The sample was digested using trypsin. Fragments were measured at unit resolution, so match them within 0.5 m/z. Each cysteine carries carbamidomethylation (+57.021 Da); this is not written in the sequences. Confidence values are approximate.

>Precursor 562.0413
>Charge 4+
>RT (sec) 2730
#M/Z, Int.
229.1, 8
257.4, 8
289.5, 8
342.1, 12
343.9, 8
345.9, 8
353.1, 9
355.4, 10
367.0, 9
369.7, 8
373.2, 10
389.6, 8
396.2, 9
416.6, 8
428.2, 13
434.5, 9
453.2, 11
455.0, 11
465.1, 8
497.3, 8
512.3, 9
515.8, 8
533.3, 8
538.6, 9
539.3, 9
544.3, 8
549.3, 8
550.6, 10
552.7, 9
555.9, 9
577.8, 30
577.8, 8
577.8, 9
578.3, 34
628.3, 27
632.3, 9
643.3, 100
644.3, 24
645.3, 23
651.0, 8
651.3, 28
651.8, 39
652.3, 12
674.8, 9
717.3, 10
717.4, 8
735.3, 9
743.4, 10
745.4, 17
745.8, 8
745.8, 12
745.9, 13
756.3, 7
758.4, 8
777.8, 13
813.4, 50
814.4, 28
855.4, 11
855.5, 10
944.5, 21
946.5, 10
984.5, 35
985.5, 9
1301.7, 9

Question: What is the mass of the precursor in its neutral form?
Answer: Multiplying (m/z − 1.00728) by 4 gives a neutral mass of 2244.136 Da.

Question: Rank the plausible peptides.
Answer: NGRLAMIGMFGLEVQSHVTGK
Certainty: secure

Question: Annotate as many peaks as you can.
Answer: {"628.3": "y(6)+", "855.4": "y(8)+", "428.2": "y(8)++", "984.5": "y(9)+", "549.3": "y(10)++", "578.3": "y(11)++", "1301.7": "y(12)+", "651.8": "y(12)++", "717.3": "y(13)++", "497.3": "y(14)+++", "512.3": "b(5)+", "643.3": "b(6)+", "813.4": "b(8)+", "944.5": "b(9)+", "745.4": "y(14)++ or b(14)++", "644.3": "b(6)+ 13C", "814.4": "b(8)+ 13C", "985.5": "y(9)+ 13C"}

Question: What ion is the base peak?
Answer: Peak m/z 643.3 -> b(6)+: the first 6 residues (NGRLAM), charge 1+.